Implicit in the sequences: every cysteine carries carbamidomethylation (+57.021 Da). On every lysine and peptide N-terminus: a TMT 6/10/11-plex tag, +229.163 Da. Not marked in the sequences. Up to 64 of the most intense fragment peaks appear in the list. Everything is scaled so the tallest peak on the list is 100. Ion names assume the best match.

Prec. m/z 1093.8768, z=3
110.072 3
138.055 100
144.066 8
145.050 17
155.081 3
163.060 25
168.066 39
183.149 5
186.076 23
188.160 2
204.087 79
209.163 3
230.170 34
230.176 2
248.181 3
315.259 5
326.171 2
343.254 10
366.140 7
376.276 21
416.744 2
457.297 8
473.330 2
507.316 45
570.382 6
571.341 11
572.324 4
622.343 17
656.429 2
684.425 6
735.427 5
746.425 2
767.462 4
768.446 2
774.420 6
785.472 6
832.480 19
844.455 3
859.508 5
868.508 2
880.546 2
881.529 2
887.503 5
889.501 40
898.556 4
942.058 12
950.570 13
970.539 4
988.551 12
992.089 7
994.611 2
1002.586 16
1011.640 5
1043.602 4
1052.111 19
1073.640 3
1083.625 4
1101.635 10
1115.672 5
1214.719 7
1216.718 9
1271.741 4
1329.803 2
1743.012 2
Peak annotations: [(138.06, "ox HexNAc fragment"), (204.09, "ox HexNAc"), (507.32, "y2"), (889.50, "y6"), (168.07, "ox HexNAc-2H2O"), (230.17, "whole tag"), (186.08, "ox HexNAc-H2O"), (376.28, "y1"), (1052.11, "Y1^2+"), (832.48, "y5"), (622.34, "y3"), (1002.59, "y7"), (950.57, "Y0^2+"), (571.34, "b3"), (343.25, "b1"), (1216.72, "y9"), (144.07, "ox HexNAc fragment"), (457.30, "b2"), (366.14, "ox HexHexNAc"), (684.43, "b4"), (785.47, "b5"), (315.26, "a1"), (735.43, "y4"), (1115.67, "y8"), (1011.64, "b7"), (767.46, "b5-H2O"), (898.56, "b6"), (155.08, "int GP"), (881.53, "b6-NH3"), (1329.80, "y10"), (326.17, "int PLD"), (416.74, "y5^2+"), (994.61, "b7-NH3"), (656.43, "a4"), (768.45, "b5-NH3"), (880.55, "b6-H2O")]
Top hit: LNN[+1378.4757]ITIIGPLDMK at M+1, probability 90%
Modifications: an N-glycan of composition HexNAc2Hex6 on N3; Matched intensity: 78%; Bonds covered: 12 of 12; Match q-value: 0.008

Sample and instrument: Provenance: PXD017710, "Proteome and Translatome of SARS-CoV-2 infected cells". organism=Homo sapiens. Conditions of this sample: run type: fraction series; material: cells; fraction: 6. The peptides come from proteins digested with trypsin. Mass spectrometer Q Exactive HF, fragmentation HCD.